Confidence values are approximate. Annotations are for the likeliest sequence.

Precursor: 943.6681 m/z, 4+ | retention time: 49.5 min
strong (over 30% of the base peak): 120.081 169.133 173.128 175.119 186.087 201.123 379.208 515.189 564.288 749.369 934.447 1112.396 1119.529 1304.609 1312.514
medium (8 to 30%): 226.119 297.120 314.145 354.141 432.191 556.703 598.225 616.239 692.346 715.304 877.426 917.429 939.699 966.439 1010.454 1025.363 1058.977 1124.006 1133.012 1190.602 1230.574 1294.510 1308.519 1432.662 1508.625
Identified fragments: 120.081 imm. F, 173.128 a2, 175.119 y1, 186.087 int. GQ, 201.123 b2, 314.145 int. QGQ, 379.208 y3, 515.189 int. PGC[+57.0215]AE, 564.288 y5, 616.239 int. PGC[+57.0215]AET, 692.346 y6, 715.304 b7, 749.369 y7, 877.426 y8, 917.429 y9-NH3, 934.447 y9, 966.439 y19²⁺, 1058.977 y21²⁺, 1119.529 y11, 1124.006 y22-NH3²⁺, 1230.574 y24²⁺, 1294.510 b12-H2O, 1304.609 y13, 1312.514 b12, 1432.662 y14, 1508.625 b14
Assignment: VTPGC[+57.0215]AETFM[+15.9949]DSPVFGQGQGQEQGQGQGQGQGQGFR (highly likely)
Calculated monoisotopic mass: 3770.6438 Da
Matched intensity: 76%
Bonds covered: 16 of 35
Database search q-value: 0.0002
Neutral mass: 3770.643 Da

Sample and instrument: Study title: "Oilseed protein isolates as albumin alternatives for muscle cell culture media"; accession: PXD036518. Conditions of this sample: organism: Brassica napus; material: rapeseed protein isolate; extract: alkaline extraction, acid precipitation, soluble at pH 7.2, ultrafiltration 3 kDa. The digest was prepared with trypsin. Peptides were fragmented with HCD and the spectra were recorded on Orbitrap Exploris 480.